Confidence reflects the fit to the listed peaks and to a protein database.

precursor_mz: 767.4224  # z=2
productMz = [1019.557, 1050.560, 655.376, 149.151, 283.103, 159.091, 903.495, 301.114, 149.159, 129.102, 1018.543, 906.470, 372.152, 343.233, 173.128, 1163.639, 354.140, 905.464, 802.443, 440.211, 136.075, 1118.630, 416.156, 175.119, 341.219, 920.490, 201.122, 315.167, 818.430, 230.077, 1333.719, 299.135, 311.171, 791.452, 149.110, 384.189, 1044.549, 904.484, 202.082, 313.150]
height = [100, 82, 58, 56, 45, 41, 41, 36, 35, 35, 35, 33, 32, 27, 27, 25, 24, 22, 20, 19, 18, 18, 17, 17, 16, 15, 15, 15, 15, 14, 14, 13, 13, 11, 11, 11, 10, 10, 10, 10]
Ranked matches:
1. TVNSIVEFFRPPK, 0.99
Mods: none | Monoisotopic mass: 1532.8351 Da | Source protein: Intermembrane lipid transfer protein VPS13A (VPS13A, Q96RL7) | Organism: Homo sapiens | Observed mass: 1532.830 Da
Matched peaks:
mz,ion
341.219,y(3)
791.452,y(6)
920.490,y(7)
1019.557,y(8)
1333.719,y(11)
201.122,b(2)
315.167,b(3)
129.102,y(1)-H2O
384.189,b(4)-H2O
173.128,a(2)
Another precursor seems to contribute: DNWVLSSEISQVR (2+, m/z 766.89): y(1) 175.119, b(2) 230.077, b(3) 416.156, y(7) 818.430, y(8) 905.464, y(9) 1018.543

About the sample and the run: Sample organism: Homo sapiens. Experimental condition: material: retinal pigment epithelium, organelle-enriched fraction; clinical group: early AMD (Minnesota Grading System stage 2). Proteins were cut into peptides with trypsin. Analysis was carried out on Orbitrap Fusion Lumos.